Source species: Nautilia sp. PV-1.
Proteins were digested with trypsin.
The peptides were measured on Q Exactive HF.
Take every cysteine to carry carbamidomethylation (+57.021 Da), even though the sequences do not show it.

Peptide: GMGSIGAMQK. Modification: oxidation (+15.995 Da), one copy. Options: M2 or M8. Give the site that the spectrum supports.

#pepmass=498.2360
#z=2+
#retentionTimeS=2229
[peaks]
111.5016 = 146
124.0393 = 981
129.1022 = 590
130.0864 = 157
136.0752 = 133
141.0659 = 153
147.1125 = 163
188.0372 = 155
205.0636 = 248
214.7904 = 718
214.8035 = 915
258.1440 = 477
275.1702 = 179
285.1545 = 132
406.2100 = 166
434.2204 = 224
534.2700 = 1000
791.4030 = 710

The modification is located at M2, i.e. GM[Oxidation]GSIGAMQK. Supporting ion data: b2 at 205.0636, y5 at 534.2700 and y8 at 791.4030. Fit: M2, not M8.

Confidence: 99%
Annotated peaks:
y1: 147.1125
y2: 275.1702
y3: 406.2100
y5: 534.2700
y8: 791.4030
b2: 205.0636
y1-H2O: 129.1022
y1-NH3: 130.0864
y2-NH3: 258.1440
b2-CH4SO: 141.0659